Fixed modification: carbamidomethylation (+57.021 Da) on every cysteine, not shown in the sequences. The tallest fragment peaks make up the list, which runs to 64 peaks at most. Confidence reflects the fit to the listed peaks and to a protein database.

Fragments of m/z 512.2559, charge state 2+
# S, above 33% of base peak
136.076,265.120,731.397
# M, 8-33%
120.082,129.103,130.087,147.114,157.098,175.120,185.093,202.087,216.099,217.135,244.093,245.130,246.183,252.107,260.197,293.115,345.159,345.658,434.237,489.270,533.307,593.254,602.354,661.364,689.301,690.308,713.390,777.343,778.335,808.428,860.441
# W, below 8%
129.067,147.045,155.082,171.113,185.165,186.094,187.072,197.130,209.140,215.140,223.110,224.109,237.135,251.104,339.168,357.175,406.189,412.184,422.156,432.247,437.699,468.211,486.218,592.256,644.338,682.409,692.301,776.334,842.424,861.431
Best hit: YEELGGEVK
Confidence in the match: 0.99
Competing matches: none
Calculated mass: 1022.4920 Da
Precursor error: +5.1 ppm
Share of listed intensity explained: 53%
Cleavages seen: 7 of 8
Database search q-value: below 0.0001
Assigned peaks:
| m/z | ion |
|---|---|
| 129.103 | y1-H2O |
| 130.087 | y1-NH3 |
| 136.076 | Y immonium |
| 147.114 | y1 |
| 171.113 | int(LG) |
| 187.072 | int(GE) |
| 244.093 | int(GGE) |
| 246.183 | y2 |
| 265.120 | a2 |
| 293.115 | b2 |
| 422.156 | b3 |
| 432.247 | y4 |
| 489.270 | y5 |
| 602.354 | y6 |
| 713.390 | y7-H2O |
| 731.397 | y7 |
| 778.335 | b7 |
| 842.424 | y8-H2O |
| 860.441 | y8 |

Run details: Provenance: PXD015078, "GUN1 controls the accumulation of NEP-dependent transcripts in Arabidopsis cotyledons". Organism(s): Arabidopsis thaliana. Recorded for this sample: strain: Col-0; genotype: wild type; material: seedlings (cotyledons); treatment: lincomycin; time: 6 days after sowing; extract: soluble protein fraction. The proteins underwent trypsin digestion. Mass spectrometer: Q Exactive.